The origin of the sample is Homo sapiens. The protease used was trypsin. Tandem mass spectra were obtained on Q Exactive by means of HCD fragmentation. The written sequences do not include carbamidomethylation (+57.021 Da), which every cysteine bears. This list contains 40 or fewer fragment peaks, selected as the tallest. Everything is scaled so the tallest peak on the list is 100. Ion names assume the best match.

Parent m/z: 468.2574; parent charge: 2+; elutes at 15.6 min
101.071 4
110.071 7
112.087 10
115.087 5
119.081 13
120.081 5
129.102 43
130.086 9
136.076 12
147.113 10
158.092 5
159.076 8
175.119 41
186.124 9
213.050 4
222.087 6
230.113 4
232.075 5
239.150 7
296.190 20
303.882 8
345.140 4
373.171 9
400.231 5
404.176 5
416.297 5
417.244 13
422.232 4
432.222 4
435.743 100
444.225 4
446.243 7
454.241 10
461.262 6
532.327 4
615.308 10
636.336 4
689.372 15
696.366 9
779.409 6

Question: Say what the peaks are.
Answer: 101.071 Q immonium, 112.087 R-NH3 immonium, 120.081 F immonium, 158.092 y1-NH3, 175.119 y1, 230.113 b2, 296.190 y4++, 345.140 b3, 461.262 y3-NH3, 689.372 y5-NH3

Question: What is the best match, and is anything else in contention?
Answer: TQDLFRR
Confidence in the match: 0.85

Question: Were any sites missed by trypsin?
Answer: Total missed: 1 (after R6).

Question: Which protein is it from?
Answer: Eukaryotic translation initiation factor 4 gamma 1 (EIF4G1, Q04637), residues 757 to 763.

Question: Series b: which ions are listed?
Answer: b2 and b3.